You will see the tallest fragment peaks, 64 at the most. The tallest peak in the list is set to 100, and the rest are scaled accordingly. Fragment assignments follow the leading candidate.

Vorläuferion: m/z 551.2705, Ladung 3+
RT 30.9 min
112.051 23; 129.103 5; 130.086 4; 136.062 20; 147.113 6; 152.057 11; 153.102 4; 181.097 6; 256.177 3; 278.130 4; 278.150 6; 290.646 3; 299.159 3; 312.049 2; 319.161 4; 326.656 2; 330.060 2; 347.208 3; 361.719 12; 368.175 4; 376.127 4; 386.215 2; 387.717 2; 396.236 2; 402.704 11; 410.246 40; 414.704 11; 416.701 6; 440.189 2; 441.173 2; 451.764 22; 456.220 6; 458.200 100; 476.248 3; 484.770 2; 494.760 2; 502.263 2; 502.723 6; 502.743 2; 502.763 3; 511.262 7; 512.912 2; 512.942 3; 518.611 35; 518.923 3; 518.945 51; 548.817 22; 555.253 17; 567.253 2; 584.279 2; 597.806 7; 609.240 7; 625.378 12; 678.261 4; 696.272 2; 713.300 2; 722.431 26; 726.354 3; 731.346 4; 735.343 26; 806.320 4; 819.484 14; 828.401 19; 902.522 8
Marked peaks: b4 458.200, parent-H3PO4+++ 13C 518.945, y7++ 410.246, parent-H3PO4+++ 518.611, y6 722.431, b7-H3PO4 735.343, y10-H3PO4++ 548.817, y8-H3PO4++ 451.764, b5 555.253, y7 819.484, y6++ 361.719, y5 625.378, y8-H3PO4 902.522, y10++ 597.806, y1 147.113, b8-H3PO4++ 416.701, y1-H2O 129.103, int(PPT[+79.9663]) 376.127, b7-H3PO4++ 368.175, b5++ 278.130, y1-NH3 130.086, b4-NH3 441.173, b6++ 326.656, b4-H2O 440.189
Potential peptides:
- RGEDPPT[+79.9663]PPPRPQK	99%
PTMs: phosphorylation on T7; Elemental formula: C68H111N22O24P; Monoisotopic mass: 1650.7879 Da; Precursor error: +1.1 ppm; Cleavages seen: 7 of 13; Taxon: Homo sapiens; Observed mass: 1650.790 Da; Residues whose order the peaks leave open: R1-D4, P10-Q13

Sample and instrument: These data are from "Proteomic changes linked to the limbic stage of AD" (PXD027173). The specimen is from Homo sapiens. Sample conditions: material: brain tissue, entorhinal cortex; clinical group: Alzheimer's disease (Braak stage III-IV); extract: Fe(III)-IMAC phosphopeptide enrichment. The protease used was trypsin. The measurements used Q Exactive HF as the mass spectrometer and HCD for fragmentation.